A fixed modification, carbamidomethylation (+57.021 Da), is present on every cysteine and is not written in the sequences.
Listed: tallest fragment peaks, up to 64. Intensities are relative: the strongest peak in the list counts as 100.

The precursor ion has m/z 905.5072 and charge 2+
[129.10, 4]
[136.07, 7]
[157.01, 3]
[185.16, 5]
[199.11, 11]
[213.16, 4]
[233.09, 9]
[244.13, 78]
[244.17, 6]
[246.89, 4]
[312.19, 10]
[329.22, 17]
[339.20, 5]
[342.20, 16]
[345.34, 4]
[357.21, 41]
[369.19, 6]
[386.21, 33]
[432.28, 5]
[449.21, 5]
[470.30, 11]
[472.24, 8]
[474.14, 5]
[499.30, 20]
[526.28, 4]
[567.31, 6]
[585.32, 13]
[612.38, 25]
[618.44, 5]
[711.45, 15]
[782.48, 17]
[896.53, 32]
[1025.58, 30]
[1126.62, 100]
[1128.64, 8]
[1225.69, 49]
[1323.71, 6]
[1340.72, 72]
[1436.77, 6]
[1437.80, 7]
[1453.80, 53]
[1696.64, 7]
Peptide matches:
#1 SGVILDVTENAVLLGGPR	0.99
Calculated mass: 1808.9996 Da
Error: +0.1 ppm
Intensity explained: 84%
Bonds covered: 12 of 17
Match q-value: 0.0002
Measured neutral mass: 1809.000 Da
Order taken from the database: S1-V3, G15-R18
Labelled peaks: 1126.62 -> y11+; 244.13 -> b3+; 1340.72 -> y13+; 1453.80 -> y14+; 1225.69 -> y12+; 357.21 -> b4+; 386.21 -> y4+; 896.53 -> y9+; 1025.58 -> y10+; 612.38 -> y6+; 499.30 -> y5+; 782.48 -> y8+; 329.22 -> a4+; 342.20 -> ILD internal; 711.45 -> y7+; 585.32 -> b6+; 470.30 -> b5+; 567.31 -> b6-H2O+; 1436.77 -> y14-NH3+; 369.19 -> y4-NH3+; 339.20 -> b4-H2O+; 185.16 -> VI-CO internal; 213.16 -> VI internal

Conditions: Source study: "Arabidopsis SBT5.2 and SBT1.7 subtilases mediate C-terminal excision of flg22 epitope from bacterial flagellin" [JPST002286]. Sample details: organism: Arabidopsis thaliana; strain: Columbia; material: native 2D gel piece of submerged culture medium; genotype: wild type; medium: B5 liquid medium with 1% sucrose; extract: in-gel Lys-C/trypsin digest. Protease for the digest: trypsin. Fragment spectra were generated by HCD and measured on Q Exactive.